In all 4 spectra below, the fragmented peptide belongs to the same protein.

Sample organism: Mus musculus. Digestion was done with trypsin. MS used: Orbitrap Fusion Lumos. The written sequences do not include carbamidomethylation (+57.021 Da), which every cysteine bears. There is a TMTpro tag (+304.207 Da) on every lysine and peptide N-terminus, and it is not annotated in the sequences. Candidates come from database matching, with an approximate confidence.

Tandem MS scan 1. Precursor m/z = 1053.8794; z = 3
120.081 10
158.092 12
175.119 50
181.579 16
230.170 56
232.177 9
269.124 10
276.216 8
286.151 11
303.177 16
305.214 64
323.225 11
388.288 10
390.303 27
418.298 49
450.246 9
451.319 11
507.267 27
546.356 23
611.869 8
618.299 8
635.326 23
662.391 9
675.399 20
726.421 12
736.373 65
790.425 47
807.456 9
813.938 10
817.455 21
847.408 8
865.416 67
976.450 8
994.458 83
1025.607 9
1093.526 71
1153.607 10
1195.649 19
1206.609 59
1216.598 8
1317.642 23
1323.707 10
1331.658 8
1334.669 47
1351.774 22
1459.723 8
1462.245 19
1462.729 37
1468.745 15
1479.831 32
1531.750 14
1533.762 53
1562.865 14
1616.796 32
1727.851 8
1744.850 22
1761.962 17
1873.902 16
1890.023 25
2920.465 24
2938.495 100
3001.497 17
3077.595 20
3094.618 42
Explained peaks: 175.119 = y1 | 303.177 = y2 | 450.246 = y3 | 507.267 = y4 | 635.326 = y5 | 736.373 = y6 | 865.416 = y7 | 994.458 = y8 | 1093.526 = y9 | 1206.609 = y10 | 1334.669 = y11 | 1462.729 = y12 | 1533.762 = y13 | 418.298 = b1 | 546.356 = b2 | 675.399 = b3 | 790.425 = b4 | 611.869 = b5++ | 1351.774 = b6 | 1479.831 = b7 | 813.938 = b8++ | 158.092 = y1-NH3 | 286.151 = y2-NH3 | 618.299 = y5-NH3 | 847.408 = y7-H2O | 976.450 = y8-H2O | 1317.642 = y11-NH3 | 1616.796 = y14-CH4SO | 1744.850 = y15-CH4SO | 1873.902 = y16-CH4SO | 1562.865 = b8-CH4SO | 1761.962 = b10-CH4SO | 1890.023 = b11-CH4SO | 390.303 = a1 | 120.081 = F immonium | 305.214 = cleaved tag
Suggested sequence: LQEDKEQM[Oxidation]AQQLVEETQGFQR
How sure: near certain, 99%

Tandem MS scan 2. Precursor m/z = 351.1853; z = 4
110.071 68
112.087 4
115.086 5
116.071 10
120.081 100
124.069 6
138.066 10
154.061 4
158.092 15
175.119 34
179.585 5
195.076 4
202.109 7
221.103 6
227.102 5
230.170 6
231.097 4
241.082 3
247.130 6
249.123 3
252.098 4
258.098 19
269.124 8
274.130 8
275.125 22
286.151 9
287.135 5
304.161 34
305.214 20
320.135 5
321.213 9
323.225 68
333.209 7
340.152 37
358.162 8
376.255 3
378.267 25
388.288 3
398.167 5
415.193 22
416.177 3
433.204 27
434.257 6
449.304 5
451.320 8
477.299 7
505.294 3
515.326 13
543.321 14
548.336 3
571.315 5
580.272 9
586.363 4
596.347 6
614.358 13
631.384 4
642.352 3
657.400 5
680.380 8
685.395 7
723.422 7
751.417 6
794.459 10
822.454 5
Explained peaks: 175.119 = y1 | 304.161 = y2 | 433.204 = y3 | 580.272 = y4 | 680.380 = b3 | 751.417 = b4 | 822.454 = b5 | 158.092 = y1-NH3 | 286.151 = y2-H2O | 287.135 = y2-NH3 | 415.193 = y3-H2O | 416.177 = y3-NH3 | 723.422 = a4 | 794.459 = a5 | 110.071 = H immonium | 112.087 = R-NH3 immonium | 120.081 = F immonium | 305.214 = cleaved tag
Suggested sequence: HHTAAFEER
How sure: near certain, 98%

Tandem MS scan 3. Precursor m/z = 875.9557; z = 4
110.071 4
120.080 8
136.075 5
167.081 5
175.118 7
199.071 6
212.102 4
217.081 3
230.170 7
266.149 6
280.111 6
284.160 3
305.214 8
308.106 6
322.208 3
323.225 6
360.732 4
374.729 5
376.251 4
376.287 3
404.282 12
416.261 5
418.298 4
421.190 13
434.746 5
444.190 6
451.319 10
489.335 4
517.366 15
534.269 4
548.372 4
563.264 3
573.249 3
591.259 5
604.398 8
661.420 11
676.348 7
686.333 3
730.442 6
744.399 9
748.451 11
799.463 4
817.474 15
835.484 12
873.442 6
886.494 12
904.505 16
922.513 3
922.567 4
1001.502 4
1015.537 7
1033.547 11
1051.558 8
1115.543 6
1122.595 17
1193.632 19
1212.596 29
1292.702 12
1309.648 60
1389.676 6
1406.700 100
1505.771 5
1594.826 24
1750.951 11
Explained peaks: 175.118 = y1 | 416.261 = y4 | 744.399 = y7 | 873.442 = y8 | 1001.502 = y9 | 1115.543 = y10 | 1212.596 = y11 | 1309.648 = y12 | 1406.700 = y13 | 1505.771 = y14 | 404.282 = b1 | 517.366 = b2 | 604.398 = b3 | 661.420 = b4 | 748.451 = b5 | 835.484 = b6 | 922.513 = b7 | 1051.558 = b8 | 1122.595 = b9 | 1193.632 = b10 | 1292.702 = b11 | 1389.676 = y13-NH3 | 730.442 = b5-H2O | 817.474 = b6-H2O | 904.505 = b7-H2O | 1033.547 = b8-H2O | 376.287 = a1 | 199.071 = internal SE-H2O | 212.102 = internal PN | 217.081 = internal SE | 266.149 = internal VPS-H2O | 280.111 = internal CF-CO | 284.160 = internal VPS | 308.106 = internal CF | 421.190 = internal CFL | 444.190 = internal PSVC | 534.269 = internal PPPNQ | 591.259 = internal PSVCF | 120.080 = F immonium | 305.214 = cleaved tag
Suggested sequence: VLSGSSSEAAVPSVCFLVPPPNQEAQEAVAR
How sure: near certain, 99%

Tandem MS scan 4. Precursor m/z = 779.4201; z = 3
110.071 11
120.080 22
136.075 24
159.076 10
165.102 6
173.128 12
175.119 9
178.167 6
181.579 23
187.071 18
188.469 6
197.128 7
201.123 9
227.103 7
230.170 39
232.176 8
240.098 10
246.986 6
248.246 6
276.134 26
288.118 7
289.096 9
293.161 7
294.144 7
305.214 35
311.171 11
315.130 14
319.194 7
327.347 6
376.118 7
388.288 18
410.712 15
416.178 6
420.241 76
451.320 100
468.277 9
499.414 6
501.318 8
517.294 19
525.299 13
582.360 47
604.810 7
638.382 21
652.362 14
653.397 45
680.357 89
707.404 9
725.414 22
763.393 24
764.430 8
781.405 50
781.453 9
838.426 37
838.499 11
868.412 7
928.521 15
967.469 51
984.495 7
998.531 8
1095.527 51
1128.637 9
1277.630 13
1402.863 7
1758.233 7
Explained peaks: 451.320 = y1 | 582.360 = y2 | 653.397 = y3 | 781.453 = y4 | 928.521 = y5 | 1128.637 = y7 | 420.241 = b1 | 517.294 = b2 | 680.357 = b3 | 781.405 = b4 | 838.426 = b5 | 967.469 = b6 | 1095.527 = b7 | 764.430 = y4-NH3 | 763.393 = b4-H2O | 1277.630 = b9-H2O | 652.362 = a3 | 159.076 = internal TG | 173.128 = internal IS-CO | 187.071 = internal GE | 201.123 = internal IS | 276.134 = internal FQ | 288.118 = internal TGE | 315.130 = internal GEQ | 416.178 = internal TGEQ | 120.080 = F immonium | 136.075 = Y immonium | 305.214 = cleaved tag
Suggested sequence: DPYTGEQISLFQAMK
How sure: near certain, 99%

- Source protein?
  Plectin (Plec, Q9QXS1).